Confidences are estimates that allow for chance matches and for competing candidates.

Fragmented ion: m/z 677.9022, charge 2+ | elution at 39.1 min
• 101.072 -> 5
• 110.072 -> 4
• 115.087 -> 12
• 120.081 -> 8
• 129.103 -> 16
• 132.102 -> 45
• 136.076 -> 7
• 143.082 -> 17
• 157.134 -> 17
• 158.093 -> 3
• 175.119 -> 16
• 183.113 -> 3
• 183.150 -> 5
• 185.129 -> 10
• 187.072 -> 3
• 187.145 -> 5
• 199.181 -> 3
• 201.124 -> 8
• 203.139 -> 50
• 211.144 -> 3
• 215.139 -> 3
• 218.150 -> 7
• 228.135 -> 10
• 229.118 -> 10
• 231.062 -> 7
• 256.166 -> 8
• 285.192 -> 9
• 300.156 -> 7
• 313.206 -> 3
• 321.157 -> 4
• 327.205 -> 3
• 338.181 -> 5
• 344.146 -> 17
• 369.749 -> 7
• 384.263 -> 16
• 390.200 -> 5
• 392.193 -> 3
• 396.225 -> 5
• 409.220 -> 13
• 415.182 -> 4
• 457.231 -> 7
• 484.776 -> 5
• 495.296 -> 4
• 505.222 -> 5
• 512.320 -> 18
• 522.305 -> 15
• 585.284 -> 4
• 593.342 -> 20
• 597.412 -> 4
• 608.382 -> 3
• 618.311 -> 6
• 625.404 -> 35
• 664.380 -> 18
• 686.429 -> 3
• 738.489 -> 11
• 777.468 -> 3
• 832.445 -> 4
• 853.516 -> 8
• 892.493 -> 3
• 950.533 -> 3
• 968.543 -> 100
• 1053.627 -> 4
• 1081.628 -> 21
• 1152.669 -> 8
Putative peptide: KGVVQILDDLAAL [99%]
Modifications: none
Formula: C61H107N15O19
Organism: Nitrospira moscoviensis
Neutral mass: 1353.790 Da
Stretches of unproven order: K1-V3
Annotated peaks:
- imm. Q, 101.072
- int AA-CO, 115.087
- y1+, 132.102
- int AA, 143.082
- y2-H2O+, 185.129
- int LD-CO, 201.124
- y2+, 203.139
- int VQ, 228.135
- int LD, 229.118
- int DD, 231.062
- y3-H2O+, 256.166
- b3+, 285.192
- int DLA, 300.156
- b6++, 313.206
- int VVQ, 327.205
- int LDD, 344.146
- b7++, 369.749
- b4+, 384.263
- int DDLA, 415.182
- int ILDD, 457.231
- b9++, 484.776
- b5-NH3+, 495.296
- b5+, 512.320
- a6+, 597.412
- b6-NH3+, 608.382
- b6+, 625.404
- b7+, 738.489
- b8+, 853.516
- b9-H2O+, 950.533
- b9+, 968.543
- a10+, 1053.627
- b10+, 1081.628
- b11+, 1152.669

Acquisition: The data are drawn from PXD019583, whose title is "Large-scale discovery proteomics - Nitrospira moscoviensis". organism=Nitrospira moscoviensis. Experimental condition: strain: M-1; genome: NZ_CP011801.1; material: cells; medium: NOB mineral salts medium with nitrite; setting: membrane bioreactor, steady state; extract: membrane protein fraction (DDM solubilised). Proteolytic enzyme: trypsin. Recorded on Q Exactive.